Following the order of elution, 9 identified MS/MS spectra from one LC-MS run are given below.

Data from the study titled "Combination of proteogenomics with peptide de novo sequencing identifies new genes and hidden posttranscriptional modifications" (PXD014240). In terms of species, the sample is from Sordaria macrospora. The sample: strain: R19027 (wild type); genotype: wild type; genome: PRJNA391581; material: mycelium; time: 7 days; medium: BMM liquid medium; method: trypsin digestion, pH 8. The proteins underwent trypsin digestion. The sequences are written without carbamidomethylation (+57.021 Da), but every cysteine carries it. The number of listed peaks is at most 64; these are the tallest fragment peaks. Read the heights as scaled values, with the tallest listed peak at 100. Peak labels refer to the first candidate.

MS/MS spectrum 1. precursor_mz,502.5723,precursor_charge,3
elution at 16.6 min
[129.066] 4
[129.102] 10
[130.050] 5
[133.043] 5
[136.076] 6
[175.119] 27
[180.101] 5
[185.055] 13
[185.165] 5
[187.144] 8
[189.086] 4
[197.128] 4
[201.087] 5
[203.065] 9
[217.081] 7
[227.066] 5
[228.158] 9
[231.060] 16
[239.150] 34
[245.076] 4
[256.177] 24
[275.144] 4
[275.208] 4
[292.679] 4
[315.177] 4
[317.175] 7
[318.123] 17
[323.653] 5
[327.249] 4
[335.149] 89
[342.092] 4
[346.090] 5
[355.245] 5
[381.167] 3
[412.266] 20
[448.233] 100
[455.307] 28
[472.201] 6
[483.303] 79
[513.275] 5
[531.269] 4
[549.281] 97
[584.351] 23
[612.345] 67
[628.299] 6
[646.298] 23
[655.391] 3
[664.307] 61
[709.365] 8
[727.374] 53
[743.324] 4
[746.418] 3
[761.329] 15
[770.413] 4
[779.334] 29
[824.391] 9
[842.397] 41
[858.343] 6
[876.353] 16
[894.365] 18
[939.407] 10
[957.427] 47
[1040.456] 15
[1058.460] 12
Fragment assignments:
y1 +R	175.119
y2 +C	335.149
y3 +I	448.233
y4 +T	549.281
y4^2	275.144
y5 +D	664.307
y6 +D	779.334
y7 +D	894.365
b2 +VR	256.177
b3 +V	355.245
b4 +G	412.266
b5 +A	483.303
b6 +E	612.345
b7 +D	727.374
b8 +D	842.397
b9 +D	957.427
y2-NH3	318.123
y4-H2O	531.269
y5-H2O	646.298
y5-H2O^2	323.653
y6-H2O	761.329
y6-H2O^2	381.167
y7-H2O	876.353
b2-NH3	239.150
b7-H2O	709.365
b8-H2O	824.391
b9-H2O	939.407
b10-H2O	1040.456
a3	327.249
a5	455.307
a6	584.351
GA internal	129.066
DT-CO internal	189.086
AE internal	201.087
DD-CO internal	203.065
DT internal	217.081
ED-H2O internal	227.066
DD internal	231.060
ED internal	245.076
DDD internal	346.090
immonium C(cam)	133.043
Possible sequences:
- VRVGAEDDDTICR - near certain, 99%
Modifications: only the fixed ones
Monoisotopic mass: 1504.6940 Da
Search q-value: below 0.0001
Stretches of unproven order: V1-R2

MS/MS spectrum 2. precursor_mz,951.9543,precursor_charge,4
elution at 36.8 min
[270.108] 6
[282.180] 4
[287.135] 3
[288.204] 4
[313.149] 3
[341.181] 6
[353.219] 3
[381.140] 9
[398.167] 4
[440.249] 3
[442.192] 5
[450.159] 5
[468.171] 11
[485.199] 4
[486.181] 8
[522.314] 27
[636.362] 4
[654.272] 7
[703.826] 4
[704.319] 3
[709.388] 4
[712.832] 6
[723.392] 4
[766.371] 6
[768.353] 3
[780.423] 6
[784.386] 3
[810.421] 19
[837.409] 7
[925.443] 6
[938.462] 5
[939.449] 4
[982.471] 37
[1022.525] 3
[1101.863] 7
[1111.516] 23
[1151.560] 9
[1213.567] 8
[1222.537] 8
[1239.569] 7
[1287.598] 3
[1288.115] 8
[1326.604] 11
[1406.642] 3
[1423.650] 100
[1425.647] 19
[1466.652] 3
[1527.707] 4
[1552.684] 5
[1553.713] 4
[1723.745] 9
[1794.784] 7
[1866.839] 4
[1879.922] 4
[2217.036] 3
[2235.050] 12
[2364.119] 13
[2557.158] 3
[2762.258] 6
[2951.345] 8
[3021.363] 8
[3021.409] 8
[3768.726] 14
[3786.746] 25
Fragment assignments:
y2 +IR	288.204
y4 +PH	522.314
y5 +N	636.362
y6 +S	723.392
y7 +S	810.421
y8 +D	925.443
y9 +G	982.471
y10 +E	1111.516
y11 +Q	1239.569
y12 +S	1326.604
y13 +P	1423.650
y14 +E	1552.684
y16 +GN	1723.745
y17 +A	1794.784
y25^2	1287.598
y27 +ST	2762.258
y30 +ATS	3021.409
b3 +QGT	287.135
b8	784.386
y11-NH3	1222.537
y13-NH3	1406.642
y13-NH3^2	703.826
y14-NH3^2	768.353
y22-NH3	2217.036
y25-NH3	2557.158
b3-NH3	270.108
b4-H2O	398.167
b5-H2O	485.199
b5-NH3	486.181
b7-NH3	654.272
b8-H2O	766.371
b9-H2O	837.409
b10-H2O	938.462
b10-NH3	939.449
b13-H2O	1213.567
b15-H2O	1425.647
b24-H2O	2235.050
b25-H2O	2364.119
PAL internal	282.180
PSQ internal	313.149
PDK internal	341.181
PALA internal	353.219
PASLA internal	440.249
EPSQ internal	442.192
Possible sequences:
- QGTESPALATSSTPDKPASLAAGNEPSQEGDSSNPHIR - very likely, 90%
Modifications: none
Monoisotopic mass: 3803.7834 Da
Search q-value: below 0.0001
Stretches of unproven order: Q1-T3, E4-L8, A9-S11, S12-T13, P14-A21, G23-N24, P35-H36, I37-R38

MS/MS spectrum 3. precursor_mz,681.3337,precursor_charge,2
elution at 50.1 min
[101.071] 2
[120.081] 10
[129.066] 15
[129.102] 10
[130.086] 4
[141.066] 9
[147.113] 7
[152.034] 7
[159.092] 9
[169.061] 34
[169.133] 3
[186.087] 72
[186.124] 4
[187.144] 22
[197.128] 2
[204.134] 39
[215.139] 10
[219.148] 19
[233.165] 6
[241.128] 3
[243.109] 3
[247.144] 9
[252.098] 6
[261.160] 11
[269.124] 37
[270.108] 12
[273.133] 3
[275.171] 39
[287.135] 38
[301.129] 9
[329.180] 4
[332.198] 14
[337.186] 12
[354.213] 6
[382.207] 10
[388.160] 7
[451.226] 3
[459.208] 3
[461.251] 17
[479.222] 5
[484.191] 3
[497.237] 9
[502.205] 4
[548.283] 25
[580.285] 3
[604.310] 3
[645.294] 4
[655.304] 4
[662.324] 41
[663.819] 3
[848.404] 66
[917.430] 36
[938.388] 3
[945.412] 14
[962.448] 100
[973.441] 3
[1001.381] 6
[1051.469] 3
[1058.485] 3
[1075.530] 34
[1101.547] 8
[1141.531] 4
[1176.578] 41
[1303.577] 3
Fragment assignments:
y1 +K	147.113
y2 +G	204.134
y3 +A	275.171
y4 +W	461.251
y5 +S	548.283
y6 +N	662.324
y7 +W	848.404
y8 +N	962.448
y9 +L	1075.530
y10 +T	1176.578
b2 +GQ	186.087
b3 +T	287.135
y1-H2O	129.102
y1-NH3	130.086
y2-H2O	186.124
y6-NH3	645.294
y8-NH3	945.412
y10-NH3^2	580.285
b2-NH3	169.061
b3-H2O	269.124
b3-NH3	270.108
b4-H2O	382.207
b5-NH3	497.237
AG internal	129.066
TL-CO internal	187.144
TL-H2O internal	197.128
TL internal	215.139
NW-CO internal	273.133
NW internal	301.129
TLN internal	329.180
WNS internal	388.160
NWNS internal	502.205
immonium Q	101.071
immonium W	159.092
Possible sequences:
- GQTLNWNSWAGK - near certain, 99%
Modifications: none
Monoisotopic mass: 1360.6524 Da
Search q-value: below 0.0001
Stretches of unproven order: G1-Q2

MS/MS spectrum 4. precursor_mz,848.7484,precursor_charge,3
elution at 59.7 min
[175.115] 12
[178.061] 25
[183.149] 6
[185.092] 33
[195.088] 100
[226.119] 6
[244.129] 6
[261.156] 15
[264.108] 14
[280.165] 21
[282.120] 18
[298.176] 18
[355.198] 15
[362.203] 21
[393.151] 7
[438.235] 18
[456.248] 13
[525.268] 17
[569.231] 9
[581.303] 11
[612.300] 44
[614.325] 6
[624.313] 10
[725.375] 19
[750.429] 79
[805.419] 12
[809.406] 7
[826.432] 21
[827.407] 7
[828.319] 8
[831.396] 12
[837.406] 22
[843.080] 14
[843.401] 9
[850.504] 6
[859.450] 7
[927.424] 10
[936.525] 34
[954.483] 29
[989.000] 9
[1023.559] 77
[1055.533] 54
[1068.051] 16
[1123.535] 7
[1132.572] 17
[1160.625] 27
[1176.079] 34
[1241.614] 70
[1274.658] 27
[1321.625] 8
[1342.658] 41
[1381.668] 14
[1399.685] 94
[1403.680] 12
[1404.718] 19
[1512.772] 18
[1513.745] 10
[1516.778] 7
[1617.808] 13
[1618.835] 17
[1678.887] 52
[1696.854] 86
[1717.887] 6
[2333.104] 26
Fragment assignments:
y6	750.429
y8 +SV	936.525
y9 +S	1023.559
y10 +H	1160.625
y11 +N	1274.658
y12 +E	1403.680
y13 +L	1516.778
y14 +T	1617.808
b2 +GH	195.088
b3 +S	282.120
b6 +ESA	569.231
b8 +MQ	828.319
y21-NH3	2333.104
b3-H2O	264.108
b4-H2O	393.151
b11-H2O	1123.535
precursor-NH3^3	843.080
Possible sequences:
- GHSESAMQVTLENHSSVPAFFIR - near certain, 99%
Modifications: none
Monoisotopic mass: 2543.2227 Da
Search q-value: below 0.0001
Stretches of unproven order: G1-H2, E4-A6, M7-Q8, S16-V17, P18-R23
Probably co-isolated: SPLGTWTQTLSYTNK (2+, m/z 848.93): b2 185.092, y2 261.156, b3 298.176, b4 355.198, y3 362.203, y4 525.268, y5 612.300, y6 725.375, y7 826.432, y8 954.483, y9 1055.533, y10 1241.614, y11 1342.658, y12 1399.685, y13 1512.772

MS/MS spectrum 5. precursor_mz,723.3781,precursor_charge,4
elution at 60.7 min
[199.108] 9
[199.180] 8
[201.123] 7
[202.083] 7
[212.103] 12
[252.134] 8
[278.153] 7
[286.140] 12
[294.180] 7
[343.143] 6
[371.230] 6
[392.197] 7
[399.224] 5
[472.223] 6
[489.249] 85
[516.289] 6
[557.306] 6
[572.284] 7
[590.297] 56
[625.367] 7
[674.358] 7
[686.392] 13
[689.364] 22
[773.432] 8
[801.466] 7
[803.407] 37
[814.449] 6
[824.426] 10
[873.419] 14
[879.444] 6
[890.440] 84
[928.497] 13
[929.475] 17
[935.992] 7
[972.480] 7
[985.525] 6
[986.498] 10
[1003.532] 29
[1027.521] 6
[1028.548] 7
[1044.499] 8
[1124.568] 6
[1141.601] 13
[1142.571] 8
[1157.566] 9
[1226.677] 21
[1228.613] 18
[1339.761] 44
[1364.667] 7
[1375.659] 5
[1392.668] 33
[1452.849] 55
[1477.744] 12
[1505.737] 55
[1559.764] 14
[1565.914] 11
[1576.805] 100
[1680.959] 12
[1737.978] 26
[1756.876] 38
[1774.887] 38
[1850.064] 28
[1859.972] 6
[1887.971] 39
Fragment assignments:
y2 +MK	278.153
y3 +N	392.197
y4 +P	489.249
y5 +T	590.297
y6 +V	689.364
y7 +N	803.407
y8 +S	890.440
y9 +I	1003.532
y17^2	928.497
b7	824.426
b12	1392.668
b13 +I	1505.737
b14 +A	1576.805
b16 +PT	1774.887
b17 +I	1887.971
y4-NH3	472.223
y5-H2O	572.284
y8-NH3	873.419
y9-NH3	986.498
b14-NH3	1559.764
b16-H2O	1756.876
b16-NH3^2	879.444
a12	1364.667
a17	1859.972
PT internal	199.108
IS internal	201.123
SN internal	202.083
PN internal	212.103
PNM internal	343.143
Possible sequences:
- GYKPSKYPNGNWIAPTIISNVTPNMK - near certain, 99%
Modifications: none
Monoisotopic mass: 2889.4847 Da
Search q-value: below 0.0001
Stretches of unproven order: G1-Y7, P8-N9, G10-W12, P15-T16, M25-K26

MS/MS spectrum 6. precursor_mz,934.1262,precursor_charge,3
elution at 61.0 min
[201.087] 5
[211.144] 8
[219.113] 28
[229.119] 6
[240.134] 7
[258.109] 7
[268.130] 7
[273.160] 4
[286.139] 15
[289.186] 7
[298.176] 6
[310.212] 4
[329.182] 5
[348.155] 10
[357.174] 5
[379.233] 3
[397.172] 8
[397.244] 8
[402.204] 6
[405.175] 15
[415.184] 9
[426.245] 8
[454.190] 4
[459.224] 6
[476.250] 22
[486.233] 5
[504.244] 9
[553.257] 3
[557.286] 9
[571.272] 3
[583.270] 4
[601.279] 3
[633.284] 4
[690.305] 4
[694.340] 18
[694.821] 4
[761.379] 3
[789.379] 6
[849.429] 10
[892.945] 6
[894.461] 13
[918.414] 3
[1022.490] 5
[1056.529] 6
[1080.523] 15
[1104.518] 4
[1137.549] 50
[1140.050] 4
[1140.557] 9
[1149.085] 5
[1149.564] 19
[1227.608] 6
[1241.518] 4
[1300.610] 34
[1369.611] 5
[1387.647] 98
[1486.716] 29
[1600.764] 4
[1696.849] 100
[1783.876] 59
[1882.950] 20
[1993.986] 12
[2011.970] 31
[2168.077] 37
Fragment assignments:
y3 +AAK	289.186
y4 +H	426.245
y5 +M	557.286
y6 +H	694.340
y8 +SL	894.461
y10 +GE	1080.523
y11 +G	1137.549
y12 +Y	1300.610
y13 +S	1387.647
y14 +V	1486.716
y16 +PL	1696.849
y17 +S	1783.876
y18 +V	1882.950
y19 +E	2011.970
y21 +GV	2168.077
b2 +FA	219.113
b3 +E	348.155
b4 +G	405.175
b5 +V	504.244
b6 +E	633.284
b7 +G	690.305
b8 +V	789.379
b9 +E	918.414
b11 +VS	1104.518
y13-H2O	1369.611
y19-H2O	1993.986
y22-H2O^2	1140.050
y22-NH3^2	1140.557
b5-H2O	486.233
a5	476.250
a8	761.379
AE internal	201.087
PL internal	211.144
VE internal	229.119
AEG internal	258.109
EGV-H2O internal	268.130
EGV internal	286.139
SPL internal	298.176
PLV internal	310.212
AEGV internal	357.174
VSPL internal	397.244
EGVE internal	415.184
Possible sequences:
- FAEGVEGVEVSPLVSYGGESLHMHAAK - near certain, 99%
Modifications: none
Monoisotopic mass: 2799.3538 Da
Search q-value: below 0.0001
Stretches of unproven order: F1-A2, P12-L13, G18-E19, S20-L21, A25-K27

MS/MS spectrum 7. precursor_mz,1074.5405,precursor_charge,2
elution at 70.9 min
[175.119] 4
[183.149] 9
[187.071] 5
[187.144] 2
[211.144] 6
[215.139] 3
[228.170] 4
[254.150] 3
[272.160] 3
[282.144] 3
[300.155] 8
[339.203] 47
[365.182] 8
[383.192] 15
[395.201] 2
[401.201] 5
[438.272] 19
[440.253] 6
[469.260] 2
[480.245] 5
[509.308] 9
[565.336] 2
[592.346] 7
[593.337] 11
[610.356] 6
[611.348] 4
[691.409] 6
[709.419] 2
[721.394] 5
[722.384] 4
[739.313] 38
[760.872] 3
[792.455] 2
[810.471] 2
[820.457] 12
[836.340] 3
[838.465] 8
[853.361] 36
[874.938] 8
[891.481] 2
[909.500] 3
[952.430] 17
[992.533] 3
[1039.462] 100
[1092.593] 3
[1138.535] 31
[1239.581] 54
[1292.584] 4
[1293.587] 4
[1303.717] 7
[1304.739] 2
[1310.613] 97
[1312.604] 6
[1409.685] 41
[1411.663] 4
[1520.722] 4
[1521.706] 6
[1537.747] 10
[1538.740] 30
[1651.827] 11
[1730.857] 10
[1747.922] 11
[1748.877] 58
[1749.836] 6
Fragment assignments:
y1 +R	175.119
y3 +GY	395.201
y6 +PCS	739.313
y7 +N	853.361
y8 +V	952.430
y9 +S	1039.462
y10 +V	1138.535
y11 +T	1239.581
y12 +A	1310.613
y13 +V	1409.685
y14 +Q	1537.747
b2 +EG	187.071
b3 +L	300.155
b4 +T	401.201
b6 +PL	611.348
b8 +QV	838.465
b9 +A	909.500
y7-NH3	836.340
y12-NH3	1293.587
y14-NH3	1520.722
y14-NH3^2	760.872
y16-NH3	1730.857
b3-H2O	282.144
b4-H2O	383.192
b5-H2O	480.245
b6-H2O	593.337
b7-H2O	721.394
b8-H2O	820.457
b9-H2O	891.481
b10-H2O	992.533
b11-NH3	1092.593
a3	272.160
a8	810.471
PL-CO internal	183.149
LT-CO internal	187.144
PL internal	211.144
LT internal	215.139
PLQ internal	339.203
PLQV internal	438.272
TPLQ internal	440.253
PLQVA internal	509.308
PLQVAT internal	610.356
Possible sequences:
- EGLTPLQVATVSVNPCSGYR - near certain, 99%
Modifications: only the fixed ones
Monoisotopic mass: 2147.0681 Da
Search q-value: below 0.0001
Stretches of unproven order: E1-G2, P5-L6, P15-S17, G18-Y19

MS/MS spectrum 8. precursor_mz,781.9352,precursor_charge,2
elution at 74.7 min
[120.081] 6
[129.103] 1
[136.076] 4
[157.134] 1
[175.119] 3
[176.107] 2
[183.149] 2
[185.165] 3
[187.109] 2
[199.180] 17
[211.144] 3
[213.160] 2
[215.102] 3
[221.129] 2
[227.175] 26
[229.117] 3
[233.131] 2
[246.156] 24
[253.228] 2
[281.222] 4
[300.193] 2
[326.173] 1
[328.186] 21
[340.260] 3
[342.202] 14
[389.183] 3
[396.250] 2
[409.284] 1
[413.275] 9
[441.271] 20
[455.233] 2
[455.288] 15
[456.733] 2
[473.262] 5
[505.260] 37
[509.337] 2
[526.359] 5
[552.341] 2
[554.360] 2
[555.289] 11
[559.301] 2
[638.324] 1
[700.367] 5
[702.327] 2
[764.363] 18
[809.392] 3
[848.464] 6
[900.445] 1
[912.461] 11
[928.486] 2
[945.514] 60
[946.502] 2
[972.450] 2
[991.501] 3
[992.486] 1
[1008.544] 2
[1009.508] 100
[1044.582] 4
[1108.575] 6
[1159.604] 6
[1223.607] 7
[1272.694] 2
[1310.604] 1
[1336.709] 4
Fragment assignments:
y1 +R	175.119
y2 +A	246.156
y5 +PPD	555.289
y6 +M(ox)	702.327
y8 +PI	912.461
y8^2	456.733
y9 +P	1009.508
y9^2	505.260
y10 +V	1108.575
y11 +D	1223.607
y12 +L	1336.709
b2 +IL	227.175
b3 +L	340.260
b4 +D	455.288
b5 +V	554.360
y6-CH4SO	638.324
y8-CH4SO	848.464
y9-CH4SO	945.514
y9-H2O	991.501
y9-NH3	992.486
y9-CH4SO^2	473.262
y10-CH4SO	1044.582
y11-CH4SO	1159.604
y12-CH4SO	1272.694
a2	199.180
a5	526.359
PI-CO internal	183.149
DV-CO internal	187.109
PI internal	211.144
DV internal	215.102
LD internal	229.117
LDV internal	328.186
LLD internal	342.202
LLDV internal	441.271
PPIM(ox) internal	455.233
Possible sequences:
- ILLDVPPIM(ox)PPDAR - near certain, 99%
Modifications: oxidation on M9
Monoisotopic mass: 1561.8538 Da
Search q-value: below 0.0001
Stretches of unproven order: P7-I8, P10-D12

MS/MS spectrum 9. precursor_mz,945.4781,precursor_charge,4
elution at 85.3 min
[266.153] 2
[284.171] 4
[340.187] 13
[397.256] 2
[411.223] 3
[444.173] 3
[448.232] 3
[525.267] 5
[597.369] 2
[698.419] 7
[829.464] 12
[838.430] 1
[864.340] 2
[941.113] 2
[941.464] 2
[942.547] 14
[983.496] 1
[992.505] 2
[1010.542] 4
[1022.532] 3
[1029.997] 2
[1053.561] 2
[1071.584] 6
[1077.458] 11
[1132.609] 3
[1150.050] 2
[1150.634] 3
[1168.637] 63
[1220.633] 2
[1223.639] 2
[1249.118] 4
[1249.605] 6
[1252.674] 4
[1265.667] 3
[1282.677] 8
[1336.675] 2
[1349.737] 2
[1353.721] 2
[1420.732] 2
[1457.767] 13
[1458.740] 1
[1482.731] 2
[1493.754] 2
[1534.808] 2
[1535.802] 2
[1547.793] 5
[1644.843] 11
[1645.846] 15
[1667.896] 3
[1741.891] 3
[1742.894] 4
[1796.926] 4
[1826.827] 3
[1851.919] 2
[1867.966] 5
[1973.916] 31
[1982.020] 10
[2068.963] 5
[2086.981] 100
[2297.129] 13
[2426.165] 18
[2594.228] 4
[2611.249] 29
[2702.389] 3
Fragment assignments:
y2 +HK	284.171
y3 +L	397.256
y5 +SL	597.369
y6 +T	698.419
y7 +M	829.464
y8 +L	942.547
y9 +E	1071.584
y10 +P	1168.637
y11 +N	1282.677
y12 +A	1353.721
y25	2702.389
b4	444.173
b8	864.340
b11 +GGV	1077.458
b19	1826.827
b20 +F	1973.916
b21 +I	2086.981
b23 +PL	2297.129
b24 +E	2426.165
b25^2 +A	1249.118
b26 +N	2611.249
y9-H2O	1053.561
y10-H2O	1150.634
y11-NH3	1265.667
y12-NH3	1336.675
y15-NH3^2	838.430
y22-NH3^2	1223.639
b21-H2O	2068.963
b26-NH3	2594.228
PLE internal	340.187
PLEA internal	411.223
PHGGV internal	448.232
PLEAN internal	525.267
Possible sequences:
- (ac)-ASNEADPHGGVPAAADRPAFIPLEANPELMTSLLHK - very likely, 90%
Modifications: acetylation on the N-terminus
Monoisotopic mass: 3777.8785 Da
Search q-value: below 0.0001
Stretches of unproven order: A1-E4, A5-H8, G9-V11, P12-A19, P22-L23, S32-L33, H35-K36